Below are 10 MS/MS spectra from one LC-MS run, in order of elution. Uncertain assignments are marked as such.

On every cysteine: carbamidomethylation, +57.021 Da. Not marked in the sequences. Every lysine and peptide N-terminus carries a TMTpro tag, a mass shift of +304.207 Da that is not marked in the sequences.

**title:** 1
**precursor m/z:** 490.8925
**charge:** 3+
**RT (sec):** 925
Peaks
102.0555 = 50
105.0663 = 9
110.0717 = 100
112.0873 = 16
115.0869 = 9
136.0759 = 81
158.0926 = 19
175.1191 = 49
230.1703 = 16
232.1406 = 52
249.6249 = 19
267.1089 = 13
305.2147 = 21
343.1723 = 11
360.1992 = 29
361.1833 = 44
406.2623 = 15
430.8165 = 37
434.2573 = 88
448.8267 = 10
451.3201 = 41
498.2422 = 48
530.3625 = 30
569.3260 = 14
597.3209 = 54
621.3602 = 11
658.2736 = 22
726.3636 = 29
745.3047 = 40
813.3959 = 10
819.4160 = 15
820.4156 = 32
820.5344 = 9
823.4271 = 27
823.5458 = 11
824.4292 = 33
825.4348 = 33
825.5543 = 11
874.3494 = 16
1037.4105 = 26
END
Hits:
1) EYESCHEGR [99%]
Mods: only the fixed ones
Backbone bonds with an ion: 8 of 8
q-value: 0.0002
Interpreted peaks: 175.12 = y1 +R; 232.14 = y2 +G; 361.18 = y3 +E; 498.24 = y4 +H; 249.62 = y4(2+); 658.27 = y5 +C; 745.30 = y6 +S; 874.35 = y7 +E; 1037.41 = y8 +Y; 434.26 = b1 +E; 597.32 = b2 +Y; 726.36 = b3 +E; 813.40 = b4 +S; 158.09 = y1-NH3; 343.17 = y3-H2O; 406.26 = a1; 569.33 = a2; 267.11 = internal-HE; 102.06 = E immonium; 110.07 = H immonium; 112.09 = R-NH3 immonium; 136.08 = Y immonium; 305.21 = intact tag

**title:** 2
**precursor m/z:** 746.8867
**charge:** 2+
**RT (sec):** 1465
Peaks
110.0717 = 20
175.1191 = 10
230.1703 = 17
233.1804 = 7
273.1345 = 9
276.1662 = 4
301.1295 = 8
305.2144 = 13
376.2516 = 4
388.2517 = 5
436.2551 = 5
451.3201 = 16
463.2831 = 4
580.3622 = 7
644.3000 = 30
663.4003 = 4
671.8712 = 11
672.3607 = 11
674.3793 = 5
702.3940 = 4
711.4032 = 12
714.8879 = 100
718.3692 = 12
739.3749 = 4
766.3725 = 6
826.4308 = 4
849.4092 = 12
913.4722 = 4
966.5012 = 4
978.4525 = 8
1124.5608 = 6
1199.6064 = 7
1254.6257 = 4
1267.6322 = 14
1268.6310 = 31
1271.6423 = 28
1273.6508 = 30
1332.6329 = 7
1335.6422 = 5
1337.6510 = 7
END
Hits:
1) M(ox)QSDMEK [60%]
2) MQSDM(ox)EK [25%]
Too few site-determining ions to place the modification firmly.
Interpreted peaks, assuming the first: 451.32 = y1 +K; 580.36 = y2 +E; 711.40 = y3 +M; 826.43 = y4 +D; 718.37 = b4-CH4SO; 849.41 = b5-CH4SO; 978.45 = b6-CH4SO; 714.89 = p-CH4SO(2+); 305.21 = intact tag

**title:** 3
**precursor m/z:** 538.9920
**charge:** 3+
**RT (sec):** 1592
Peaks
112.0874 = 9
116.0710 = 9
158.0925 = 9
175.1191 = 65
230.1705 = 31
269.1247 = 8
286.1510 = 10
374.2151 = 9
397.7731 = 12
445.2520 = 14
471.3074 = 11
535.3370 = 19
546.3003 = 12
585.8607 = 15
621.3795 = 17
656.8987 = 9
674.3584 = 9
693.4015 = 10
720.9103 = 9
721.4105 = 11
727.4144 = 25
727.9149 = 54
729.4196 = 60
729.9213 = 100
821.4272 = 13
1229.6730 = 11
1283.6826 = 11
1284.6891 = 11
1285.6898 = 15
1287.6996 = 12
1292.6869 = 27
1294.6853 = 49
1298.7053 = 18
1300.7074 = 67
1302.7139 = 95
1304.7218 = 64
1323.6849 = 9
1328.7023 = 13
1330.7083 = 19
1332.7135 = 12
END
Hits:
1) GKFQTAAQR [99%]
Mods: only the fixed ones
Backbone bonds with an ion: 7 of 8
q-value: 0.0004
Interpreted peaks: 175.12 = y1 +R; 374.22 = y3 +AQ; 445.25 = y4 +A; 546.30 = y5 +T; 674.36 = y6 +Q; 821.43 = y7 +F; 397.77 = b2(2+) +GK; 471.31 = b3(2+) +F; 535.34 = b4(2+) +Q; 585.86 = b5(2+) +T; 621.38 = b6(2+) +A; 656.90 = b7(2+) +A; 158.09 = y1-NH3; 286.15 = y2-NH3; 112.09 = R-NH3 immonium

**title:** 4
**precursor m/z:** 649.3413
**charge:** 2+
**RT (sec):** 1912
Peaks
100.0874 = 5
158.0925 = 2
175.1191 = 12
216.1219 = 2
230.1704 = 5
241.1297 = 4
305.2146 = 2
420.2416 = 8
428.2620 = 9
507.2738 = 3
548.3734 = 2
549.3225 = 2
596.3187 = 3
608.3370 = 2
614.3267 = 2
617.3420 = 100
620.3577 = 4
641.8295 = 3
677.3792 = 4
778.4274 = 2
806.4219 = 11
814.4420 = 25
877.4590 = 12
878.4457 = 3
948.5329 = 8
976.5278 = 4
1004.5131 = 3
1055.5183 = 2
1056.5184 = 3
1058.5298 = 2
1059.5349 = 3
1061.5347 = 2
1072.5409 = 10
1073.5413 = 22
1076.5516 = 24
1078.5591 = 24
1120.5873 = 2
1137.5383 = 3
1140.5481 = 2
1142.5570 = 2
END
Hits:
1) DSLGEAVM(ox)R [98%]
Mods: oxidation on M8
Backbone bonds with an ion: 8 of 8
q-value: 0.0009
Interpreted peaks: 175.12 = y1 +R; 878.45 = y8; 420.24 = b1 +D; 507.27 = b2 +S; 620.36 = b3 +L; 677.38 = b4 +G; 806.42 = b5 +E; 877.46 = b6 +A; 976.53 = b7 +V; 158.09 = y1-NH3; 428.26 = y4-CH4SO; 614.33 = y6-CH4SO; 814.44 = y8-CH4SO; 778.43 = a5; 948.53 = a7; 617.34 = p-CH4SO(2+); 305.21 = intact tag

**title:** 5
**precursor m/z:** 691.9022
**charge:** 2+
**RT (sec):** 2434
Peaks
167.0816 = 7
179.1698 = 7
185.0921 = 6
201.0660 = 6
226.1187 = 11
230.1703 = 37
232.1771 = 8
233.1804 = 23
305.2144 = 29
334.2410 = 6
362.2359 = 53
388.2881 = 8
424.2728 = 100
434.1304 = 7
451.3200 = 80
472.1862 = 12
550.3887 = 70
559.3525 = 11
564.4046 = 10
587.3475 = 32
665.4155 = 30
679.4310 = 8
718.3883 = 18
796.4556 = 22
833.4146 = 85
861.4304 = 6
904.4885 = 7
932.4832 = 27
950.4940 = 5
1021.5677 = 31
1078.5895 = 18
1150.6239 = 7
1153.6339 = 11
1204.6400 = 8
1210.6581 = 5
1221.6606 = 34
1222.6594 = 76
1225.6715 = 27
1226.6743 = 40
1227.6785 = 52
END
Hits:
1) GPQMDVK [99%]
Mods: only the fixed ones
Backbone bonds with an ion: 5 of 6
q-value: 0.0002
Interpreted peaks: 451.32 = y1 +K; 550.39 = y2 +V; 665.42 = y3 +D; 796.46 = y4 +M; 1021.57 = y6 +PQ; 362.24 = b1 +G; 587.35 = b3 +PQ; 718.39 = b4 +M; 833.41 = b5 +D; 932.48 = b6 +V; 334.24 = a1; 559.35 = a3; 904.49 = a6; 226.12 = internal-PQ; 472.19 = internal-PQMD; 305.21 = intact tag

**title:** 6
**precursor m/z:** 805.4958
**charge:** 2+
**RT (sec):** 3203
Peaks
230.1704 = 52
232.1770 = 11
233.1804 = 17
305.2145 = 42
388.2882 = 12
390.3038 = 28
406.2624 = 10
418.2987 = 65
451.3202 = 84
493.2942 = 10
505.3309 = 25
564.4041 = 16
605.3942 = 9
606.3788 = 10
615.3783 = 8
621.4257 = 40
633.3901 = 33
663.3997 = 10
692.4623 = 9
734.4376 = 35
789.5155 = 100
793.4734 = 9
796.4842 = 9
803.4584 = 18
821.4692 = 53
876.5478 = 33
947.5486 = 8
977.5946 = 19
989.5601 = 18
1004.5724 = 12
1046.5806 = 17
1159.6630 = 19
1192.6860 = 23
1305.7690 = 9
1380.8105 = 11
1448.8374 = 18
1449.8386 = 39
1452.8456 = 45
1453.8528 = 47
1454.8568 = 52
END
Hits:
1) LSQTSPAGLK [99%]
Mods: only the fixed ones
Backbone bonds with an ion: 9 of 9
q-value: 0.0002
Interpreted peaks: 451.32 = y1 +K; 564.40 = y2 +L; 621.43 = y3 +G; 692.46 = y4 +A; 789.52 = y5 +P; 876.55 = y6 +S; 977.59 = y7 +T; 1192.69 = y9 +SQ; 418.30 = b1 +L; 505.33 = b2 +S; 633.39 = b3 +Q; 734.44 = b4 +T; 821.47 = b5 +S; 989.56 = b7 +PA; 1046.58 = b8 +G; 1159.66 = b9 +L; 615.38 = b3-H2O; 803.46 = b5-H2O; 390.30 = a1; 605.39 = a3; 793.47 = a5; 796.48 = p-H2O(2+); 305.21 = intact tag

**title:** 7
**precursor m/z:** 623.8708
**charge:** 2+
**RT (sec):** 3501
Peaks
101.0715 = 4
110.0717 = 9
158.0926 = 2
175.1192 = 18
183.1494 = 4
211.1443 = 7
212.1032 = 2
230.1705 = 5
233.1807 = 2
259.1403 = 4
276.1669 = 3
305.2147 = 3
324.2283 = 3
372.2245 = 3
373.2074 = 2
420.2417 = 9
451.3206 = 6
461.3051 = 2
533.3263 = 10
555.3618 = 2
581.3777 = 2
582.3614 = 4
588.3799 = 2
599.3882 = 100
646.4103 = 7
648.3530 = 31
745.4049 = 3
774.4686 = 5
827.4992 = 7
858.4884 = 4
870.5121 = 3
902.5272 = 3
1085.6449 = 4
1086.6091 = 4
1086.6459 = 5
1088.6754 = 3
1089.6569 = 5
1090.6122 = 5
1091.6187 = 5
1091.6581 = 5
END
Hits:
1) DIDPIITR [99%]
Mods: only the fixed ones
Backbone bonds with an ion: 7 of 7
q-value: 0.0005
Interpreted peaks: 175.12 = y1 +R; 276.17 = y2 +T; 599.39 = y5 +PII; 827.50 = y7 +ID; 420.24 = b1 +D; 533.33 = b2 +I; 648.35 = b3 +D; 745.40 = b4 +P; 858.49 = b5 +I; 158.09 = y1-NH3; 259.14 = y2-NH3; 372.22 = y3-NH3; 581.38 = y5-H2O; 582.36 = y5-NH3; 183.15 = internal-PI-CO; 211.14 = internal-PI; 324.23 = internal-PII; 305.21 = intact tag
Probably mixed in: DLLQQVPNAHK/3 at m/z 624.37, with 451.32 = y1; 588.38 = y2; 646.41 = b3; 774.47 = b4; 870.51 = y5; 902.53 = b5

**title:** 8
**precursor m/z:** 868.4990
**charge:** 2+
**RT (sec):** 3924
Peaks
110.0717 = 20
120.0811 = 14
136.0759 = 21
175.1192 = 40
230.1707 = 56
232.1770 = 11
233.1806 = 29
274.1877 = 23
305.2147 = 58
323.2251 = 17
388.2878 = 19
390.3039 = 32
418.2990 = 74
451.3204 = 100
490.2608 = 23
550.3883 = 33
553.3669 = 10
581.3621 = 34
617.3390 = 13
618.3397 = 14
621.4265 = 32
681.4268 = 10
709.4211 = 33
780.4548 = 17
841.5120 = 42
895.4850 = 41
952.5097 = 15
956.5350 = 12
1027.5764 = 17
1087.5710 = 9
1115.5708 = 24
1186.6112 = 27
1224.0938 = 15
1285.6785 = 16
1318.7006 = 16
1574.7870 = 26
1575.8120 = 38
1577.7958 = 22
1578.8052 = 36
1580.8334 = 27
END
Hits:
1) LYQADGYAVK [99%]
Mods: only the fixed ones
Backbone bonds with an ion: 9 of 9
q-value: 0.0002
Interpreted peaks: 451.32 = y1 +K; 550.39 = y2 +V; 621.43 = y3 +A; 841.51 = y5 +GY; 956.54 = y6 +D; 1027.58 = y7 +A; 1318.70 = y9 +YQ; 418.30 = b1 +L; 581.36 = b2 +Y; 709.42 = b3 +Q; 780.45 = b4 +A; 895.49 = b5 +D; 952.51 = b6 +G; 1115.57 = b7 +Y; 1186.61 = b8 +A; 1285.68 = b9 +V; 390.30 = a1; 553.37 = a2; 681.43 = a3; 1087.57 = a7; 136.08 = Y immonium; 305.21 = intact tag

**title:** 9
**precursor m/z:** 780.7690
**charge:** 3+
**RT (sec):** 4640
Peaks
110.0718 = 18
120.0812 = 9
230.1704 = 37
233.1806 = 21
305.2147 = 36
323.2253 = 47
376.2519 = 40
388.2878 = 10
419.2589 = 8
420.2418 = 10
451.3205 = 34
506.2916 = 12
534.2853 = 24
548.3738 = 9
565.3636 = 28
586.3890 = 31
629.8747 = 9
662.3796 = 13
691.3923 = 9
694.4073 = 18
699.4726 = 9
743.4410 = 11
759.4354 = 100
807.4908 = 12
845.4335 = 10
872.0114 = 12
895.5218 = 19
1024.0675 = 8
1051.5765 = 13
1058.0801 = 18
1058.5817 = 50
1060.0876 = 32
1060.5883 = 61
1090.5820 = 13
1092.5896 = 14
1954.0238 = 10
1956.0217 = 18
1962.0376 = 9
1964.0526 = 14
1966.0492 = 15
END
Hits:
1) NDM(ox)VELLGPRPFAEK [90%]
Mods: oxidation on M3
Backbone bonds with an ion: 4 of 14
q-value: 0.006
Interpreted peaks: 451.32 = y1 +K; 895.52 = y5; 419.26 = b1 +N; 534.29 = b2 +D; 845.43 = b5-CH4SO; 506.29 = a2; 759.44 = p-CH4SO(3+); 120.08 = F immonium; 305.21 = intact tag

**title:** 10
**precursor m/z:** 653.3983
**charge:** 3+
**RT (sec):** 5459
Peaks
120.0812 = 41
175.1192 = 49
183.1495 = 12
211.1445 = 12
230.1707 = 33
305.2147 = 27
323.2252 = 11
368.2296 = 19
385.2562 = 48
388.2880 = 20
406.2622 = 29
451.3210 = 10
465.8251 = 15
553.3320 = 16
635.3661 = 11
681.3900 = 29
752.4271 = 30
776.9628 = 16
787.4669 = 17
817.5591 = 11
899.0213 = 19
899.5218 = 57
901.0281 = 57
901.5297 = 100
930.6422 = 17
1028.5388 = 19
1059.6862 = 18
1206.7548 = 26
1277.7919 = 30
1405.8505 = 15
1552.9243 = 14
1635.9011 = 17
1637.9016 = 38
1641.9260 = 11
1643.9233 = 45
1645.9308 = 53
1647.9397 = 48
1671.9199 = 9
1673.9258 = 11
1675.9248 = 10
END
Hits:
1) TFQAFELKPLR [99%]
Mods: only the fixed ones
Backbone bonds with an ion: 9 of 10
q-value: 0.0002
Interpreted peaks: 175.12 = y1 +R; 385.26 = y3 +PL; 817.56 = y4 +K; 930.64 = y5 +L; 465.83 = y5(2+); 1059.69 = y6 +E; 1206.75 = y7 +F; 1277.79 = y8 +A; 1405.85 = y9 +Q; 1552.92 = y10 +F; 776.96 = y10(2+); 406.26 = b1 +T; 553.33 = b2 +F; 681.39 = b3 +Q; 752.43 = b4 +A; 1028.54 = b6 +FE; 787.47 = b8(2+) +LK; 368.23 = y3-NH3; 183.15 = internal-PL-CO; 211.14 = internal-PL; 120.08 = F immonium; 305.21 = intact tag

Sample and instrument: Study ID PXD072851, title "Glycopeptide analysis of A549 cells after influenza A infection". Experimental condition: organism: Homo sapiens; influenza A virus; strain: A549; material: cells; fraction: F14. The protease used was trypsin. Fragmentation technique: HCD.